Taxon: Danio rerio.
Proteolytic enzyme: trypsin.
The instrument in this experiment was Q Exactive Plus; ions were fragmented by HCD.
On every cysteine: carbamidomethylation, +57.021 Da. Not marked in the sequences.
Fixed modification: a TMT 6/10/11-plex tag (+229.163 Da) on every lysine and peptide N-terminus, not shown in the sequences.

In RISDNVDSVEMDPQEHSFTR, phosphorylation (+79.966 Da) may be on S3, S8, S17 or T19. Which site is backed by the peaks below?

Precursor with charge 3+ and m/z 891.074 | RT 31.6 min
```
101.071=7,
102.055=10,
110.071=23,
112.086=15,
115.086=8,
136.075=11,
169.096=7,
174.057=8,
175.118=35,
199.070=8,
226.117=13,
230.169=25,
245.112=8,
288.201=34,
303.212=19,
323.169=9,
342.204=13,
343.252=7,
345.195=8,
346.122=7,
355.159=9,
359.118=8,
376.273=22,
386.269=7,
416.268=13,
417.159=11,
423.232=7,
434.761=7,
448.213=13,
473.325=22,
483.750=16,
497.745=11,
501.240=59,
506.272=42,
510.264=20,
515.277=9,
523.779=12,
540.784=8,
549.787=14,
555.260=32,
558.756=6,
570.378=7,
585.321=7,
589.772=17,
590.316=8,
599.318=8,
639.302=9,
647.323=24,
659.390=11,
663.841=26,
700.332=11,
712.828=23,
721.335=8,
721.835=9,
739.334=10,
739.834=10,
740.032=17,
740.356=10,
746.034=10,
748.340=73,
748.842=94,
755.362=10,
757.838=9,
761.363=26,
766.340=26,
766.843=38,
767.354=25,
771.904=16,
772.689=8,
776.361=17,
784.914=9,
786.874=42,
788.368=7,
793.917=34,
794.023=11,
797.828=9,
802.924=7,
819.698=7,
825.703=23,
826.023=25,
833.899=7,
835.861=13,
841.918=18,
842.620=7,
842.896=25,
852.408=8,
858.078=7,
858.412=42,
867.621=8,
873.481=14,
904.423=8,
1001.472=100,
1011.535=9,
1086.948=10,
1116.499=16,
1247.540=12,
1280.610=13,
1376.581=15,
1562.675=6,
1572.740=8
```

It is S3, and not S8, that fits b5++ at 448.213, b6++ at 497.745 and b7++ at 555.260. Take y8++ at 501.240, b7++ at 555.260 and y8+ at 1001.472: this evidence fits S3 and not S17. The ions y8++ at 501.240, b7++ at 555.260 and y8+ at 1001.472 fit S3 and not T19. The site is S3: RIS(ph)DNVDSVEMDPQEHSFTR.

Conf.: almost certain, 99%
Annotated peaks:
- 175.118: y1+
- 423.232: y3+
- 510.264: y4+
- 647.323: y5+
- 776.361: y6+
- 904.423: y7+
- 1001.472: y8+
- 501.240: y8++
- 1116.499: y9+
- 558.756: y9++
- 1247.540: y10+
- 1376.581: y11+
- 1562.675: y13+
- 386.269: b1+
- 448.213: b5++
- 497.745: b6++
- 555.260: b7++
- 712.828: b10++
- 835.861: b12++
- 342.204: b4-H3PO4++
- 1011.535: b7-H3PO4+
- 506.272: b7-H3PO4++
- 549.787: b8-H3PO4++
- 589.772: b8-H2O++
- 599.318: b9-H3PO4++
- 639.302: b9-H2O++
- 663.841: b10-H3PO4++
- 1572.740: b12-H3PO4+
- 786.874: b12-H3PO4++
- 858.412: precursor-H3PO4+++
- 226.117: int PQ
- 355.159: int PQE
- 101.071: imm Q
- 102.055: imm E
- 110.071: imm H
- 112.086: imm R-NH3
- 230.169: intact tag